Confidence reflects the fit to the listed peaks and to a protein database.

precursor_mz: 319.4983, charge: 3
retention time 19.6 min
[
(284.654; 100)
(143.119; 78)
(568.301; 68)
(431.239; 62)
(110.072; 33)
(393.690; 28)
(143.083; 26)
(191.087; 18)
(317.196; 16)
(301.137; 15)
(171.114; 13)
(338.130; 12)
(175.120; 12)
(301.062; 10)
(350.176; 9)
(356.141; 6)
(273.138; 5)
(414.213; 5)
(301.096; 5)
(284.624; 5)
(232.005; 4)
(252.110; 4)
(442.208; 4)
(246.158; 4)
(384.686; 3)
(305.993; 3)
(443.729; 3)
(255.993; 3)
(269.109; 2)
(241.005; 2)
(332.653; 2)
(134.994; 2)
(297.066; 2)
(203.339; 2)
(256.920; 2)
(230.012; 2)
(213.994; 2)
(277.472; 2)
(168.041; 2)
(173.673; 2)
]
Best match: AVSMHNAAR [almost certain, 99%]
Cleavages seen: 7 of 8; Protein match: SH3 domain-binding protein 5-like (SH3BP5L, Q7L8J4); Residues: 140-148; Protein's organism: Homo sapiens; Measured neutral mass: 955.473 Da; Residues the ladder does not order: A1-V2
What each peak is:
110.072 → Imm-H
143.083 → internal AA
143.119 → a2
171.114 → b2
175.120 → y1
246.158 → y2
252.110 → internal HN
269.109 → internal MH
284.654 → y5^2
317.196 → y3
338.130 → internal SMH-H2O
350.176 → y6^2
356.141 → internal SMH
384.686 → y7-H2O^2
393.690 → y7^2
414.213 → y4-NH3
431.239 → y4
568.301 → y5

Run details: The sample is from Homo sapiens. Cleaved with trypsin. The method of fragmentation was HCD.